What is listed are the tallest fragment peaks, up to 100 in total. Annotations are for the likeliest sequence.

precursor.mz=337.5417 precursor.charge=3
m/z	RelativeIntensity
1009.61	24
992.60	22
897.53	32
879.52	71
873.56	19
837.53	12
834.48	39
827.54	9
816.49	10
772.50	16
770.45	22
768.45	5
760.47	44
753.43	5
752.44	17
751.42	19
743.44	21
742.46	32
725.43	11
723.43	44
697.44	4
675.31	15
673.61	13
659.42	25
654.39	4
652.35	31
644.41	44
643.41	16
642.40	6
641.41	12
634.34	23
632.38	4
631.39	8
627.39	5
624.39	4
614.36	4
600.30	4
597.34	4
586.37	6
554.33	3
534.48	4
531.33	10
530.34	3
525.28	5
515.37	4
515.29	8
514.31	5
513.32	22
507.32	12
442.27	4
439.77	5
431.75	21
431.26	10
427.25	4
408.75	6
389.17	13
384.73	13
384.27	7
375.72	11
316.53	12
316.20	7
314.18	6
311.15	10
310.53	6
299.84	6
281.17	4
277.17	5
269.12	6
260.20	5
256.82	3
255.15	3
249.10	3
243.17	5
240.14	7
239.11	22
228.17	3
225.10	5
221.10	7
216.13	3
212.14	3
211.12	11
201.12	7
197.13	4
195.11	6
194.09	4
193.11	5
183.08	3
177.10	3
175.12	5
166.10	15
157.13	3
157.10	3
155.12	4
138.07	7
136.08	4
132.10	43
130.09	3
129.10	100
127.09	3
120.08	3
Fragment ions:
mz,ion
879.52,b7
723.43,a6
644.41,y5
132.10,y1
652.35,b5
634.34,b5-H2O
513.32,int(KERV)
239.11,b2
431.75,b7-NH3++
873.56,y7
751.42,b6
772.50,y6
211.12,a2
431.26,b7-H2O++
515.29,int(TKER)
384.27,int(RVK)
221.10,b2-H2O
627.39,y5-NH3
243.17,y2-NH3
260.20,y2
515.37,y4
Sequence: HTKERVKL (confidence 99%)
Elemental formula: C44H79N15O12
Mass error: +0.0 ppm
Species: Homo sapiens
Residues the ladder does not order: none

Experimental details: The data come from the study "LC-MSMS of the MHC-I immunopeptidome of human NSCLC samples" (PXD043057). Source organism: Homo sapiens. Note that the peptides were measured with no protease digestion. Measured on orbitrap.